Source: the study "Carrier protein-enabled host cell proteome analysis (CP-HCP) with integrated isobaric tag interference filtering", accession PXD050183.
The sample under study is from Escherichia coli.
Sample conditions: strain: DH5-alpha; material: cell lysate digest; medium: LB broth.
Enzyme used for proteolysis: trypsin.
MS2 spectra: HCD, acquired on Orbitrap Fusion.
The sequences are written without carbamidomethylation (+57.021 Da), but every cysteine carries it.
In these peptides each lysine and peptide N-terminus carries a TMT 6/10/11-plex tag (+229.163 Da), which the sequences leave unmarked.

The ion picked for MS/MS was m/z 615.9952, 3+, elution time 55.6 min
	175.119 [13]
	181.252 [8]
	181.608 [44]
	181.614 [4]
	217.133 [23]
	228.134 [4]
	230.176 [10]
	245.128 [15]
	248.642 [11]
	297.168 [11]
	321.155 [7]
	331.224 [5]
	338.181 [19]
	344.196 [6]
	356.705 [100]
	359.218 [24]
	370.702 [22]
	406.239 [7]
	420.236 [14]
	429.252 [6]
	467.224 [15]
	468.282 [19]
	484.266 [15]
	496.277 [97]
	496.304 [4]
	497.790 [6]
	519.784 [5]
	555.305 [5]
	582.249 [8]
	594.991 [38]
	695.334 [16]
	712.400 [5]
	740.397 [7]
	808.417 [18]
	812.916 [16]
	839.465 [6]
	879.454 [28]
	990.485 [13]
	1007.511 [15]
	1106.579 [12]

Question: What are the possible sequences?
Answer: EHPFVQALIDEYR - very high

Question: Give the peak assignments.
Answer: 175.119 [y1], 217.133 [int PF-CO], 228.134 [int VQ], 245.128 [int PF], 248.642 [b2 2+], 297.168 [b3 2+], 321.155 [y2-NH3], 331.224 [a1], 338.181 [y2], 344.196 [int PFV], 359.218 [b1], 370.702 [b4 2+], 420.236 [b5 2+], 467.224 [y3], 468.282 [a2], 484.266 [b6 2+], 496.277 [b2], 519.784 [b7 2+], 582.249 [y4], 695.334 [y5], 712.400 [a4], 740.397 [b4], 808.417 [y6], 839.465 [b5], 879.454 [y7], 990.485 [y8-NH3], 1007.511 [y8], 1106.579 [y9]